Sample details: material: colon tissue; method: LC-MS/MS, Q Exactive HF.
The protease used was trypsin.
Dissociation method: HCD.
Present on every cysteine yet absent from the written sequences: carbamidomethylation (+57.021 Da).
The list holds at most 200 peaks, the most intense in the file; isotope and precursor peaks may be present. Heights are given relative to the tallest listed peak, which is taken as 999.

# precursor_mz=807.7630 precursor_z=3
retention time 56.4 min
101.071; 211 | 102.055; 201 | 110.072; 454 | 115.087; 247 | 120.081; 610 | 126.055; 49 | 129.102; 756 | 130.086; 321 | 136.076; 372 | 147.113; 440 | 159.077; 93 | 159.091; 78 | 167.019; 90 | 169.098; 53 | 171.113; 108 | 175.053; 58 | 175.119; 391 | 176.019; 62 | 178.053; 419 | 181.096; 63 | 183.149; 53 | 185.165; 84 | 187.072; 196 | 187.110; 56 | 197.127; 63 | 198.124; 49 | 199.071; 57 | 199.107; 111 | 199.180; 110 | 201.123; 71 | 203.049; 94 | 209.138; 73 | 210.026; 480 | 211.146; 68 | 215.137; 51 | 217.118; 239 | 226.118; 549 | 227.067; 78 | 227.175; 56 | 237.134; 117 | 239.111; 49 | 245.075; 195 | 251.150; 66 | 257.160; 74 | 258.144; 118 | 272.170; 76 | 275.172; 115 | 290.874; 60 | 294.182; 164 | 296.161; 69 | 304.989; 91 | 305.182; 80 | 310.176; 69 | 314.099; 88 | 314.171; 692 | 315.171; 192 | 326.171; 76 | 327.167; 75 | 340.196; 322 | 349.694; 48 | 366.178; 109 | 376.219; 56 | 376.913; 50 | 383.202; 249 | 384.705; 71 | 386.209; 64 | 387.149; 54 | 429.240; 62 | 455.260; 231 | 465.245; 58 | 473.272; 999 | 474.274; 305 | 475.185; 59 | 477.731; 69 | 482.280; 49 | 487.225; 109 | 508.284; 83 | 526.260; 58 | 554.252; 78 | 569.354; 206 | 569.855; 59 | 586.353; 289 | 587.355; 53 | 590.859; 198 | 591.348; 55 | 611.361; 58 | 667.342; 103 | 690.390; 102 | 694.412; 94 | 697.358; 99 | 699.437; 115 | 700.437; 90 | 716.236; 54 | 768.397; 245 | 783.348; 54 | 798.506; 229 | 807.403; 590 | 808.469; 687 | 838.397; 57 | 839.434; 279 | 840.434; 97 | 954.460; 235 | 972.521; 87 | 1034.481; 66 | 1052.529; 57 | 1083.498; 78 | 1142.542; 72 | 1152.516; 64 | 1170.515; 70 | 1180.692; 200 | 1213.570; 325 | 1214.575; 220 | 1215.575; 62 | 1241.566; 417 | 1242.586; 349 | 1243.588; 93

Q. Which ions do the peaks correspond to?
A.
147.113,y1
275.172,y2
376.219,y3
473.272,y4
586.353,y5
699.437,y6
798.506,y7
1180.692,y10
590.859,y10 2+
487.225,b4
697.358,b6
768.397,b7
384.705,b7 2+
839.434,b8
954.460,b9
477.731,b9 2+
1083.498,b10
1170.515,b11
1241.566,b12
129.102,y1-H2O
130.086,y1-NH3
257.160,y2-H2O
258.144,y2-NH3
455.260,y4-H2O
199.071,b2-NH3
1152.516,b11-H2O
1142.542,a11
1213.570,a12
326.171,DPL internal
327.167,PTQ internal
383.202,PQ(deam)R internal
387.149,AADE internal
101.071,Q immonium
102.055,E immonium
474.274,y4 isotope
587.355,y5 isotope
700.437,y6 isotope
840.434,b8 isotope
1214.575,a12 isotope
1215.575,a12 2nd isotope

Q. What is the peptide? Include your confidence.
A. {"SQRDPLAADESAPQ(deam)RVLLPTQK": "98%"}

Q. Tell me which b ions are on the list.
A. b4, b6, b7, b8, b9, b10, b11 and b12.

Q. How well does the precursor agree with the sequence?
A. That is an error of +0.5 ppm, since the calculated m/z is 807.7626.